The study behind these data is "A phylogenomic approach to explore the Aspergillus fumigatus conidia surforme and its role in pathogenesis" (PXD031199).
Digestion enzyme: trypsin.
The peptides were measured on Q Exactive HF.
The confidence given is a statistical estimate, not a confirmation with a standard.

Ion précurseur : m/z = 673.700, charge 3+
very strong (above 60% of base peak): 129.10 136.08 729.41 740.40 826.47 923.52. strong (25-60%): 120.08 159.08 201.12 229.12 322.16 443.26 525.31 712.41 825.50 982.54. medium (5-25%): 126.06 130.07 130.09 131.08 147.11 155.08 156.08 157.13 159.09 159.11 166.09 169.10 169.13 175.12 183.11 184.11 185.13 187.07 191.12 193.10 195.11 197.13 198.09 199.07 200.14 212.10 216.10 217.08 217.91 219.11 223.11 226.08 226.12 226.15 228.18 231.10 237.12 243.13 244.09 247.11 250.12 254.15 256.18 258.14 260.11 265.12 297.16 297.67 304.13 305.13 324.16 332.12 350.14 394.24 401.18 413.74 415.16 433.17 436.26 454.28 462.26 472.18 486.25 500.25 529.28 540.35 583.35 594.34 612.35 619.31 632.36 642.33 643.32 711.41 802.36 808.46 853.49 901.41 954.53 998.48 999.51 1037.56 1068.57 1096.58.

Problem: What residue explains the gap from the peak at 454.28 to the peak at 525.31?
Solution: Taking the difference yields 71.03, in agreement with alanine (A), residue mass 71.04.

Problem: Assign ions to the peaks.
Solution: 120.08 b2-NH3++, 129.10 y1-H2O, 130.09 y1-NH3, 147.11 y1, 228.18 a2, 254.15 b5-H2O++, 256.18 b2, 297.67 b6-H2O++, 413.74 y8++, 454.28 b4, 462.26 y9++, 486.25 int(PLSST), 525.31 b5, 594.34 b6-H2O, 612.35 b6, 632.36 y6, 711.41 y7-H2O, 712.41 a7, 729.41 y7, 740.40 b7, 808.46 y8-H2O, 825.50 a8, 826.47 y8, 853.49 b8, 923.52 y9, 982.54 b9, 1037.56 y10, 1096.58 b10

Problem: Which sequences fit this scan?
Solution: RVPTASQIENPPPPLSSTK
P(correct): 99%

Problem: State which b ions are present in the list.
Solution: b2, b4, b5, b6, b7, b8, b9 and b10.

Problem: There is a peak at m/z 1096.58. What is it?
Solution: m/z 1096.58 represents b10, namely the first 10 residues (RVPTASQIEN), charge 1+.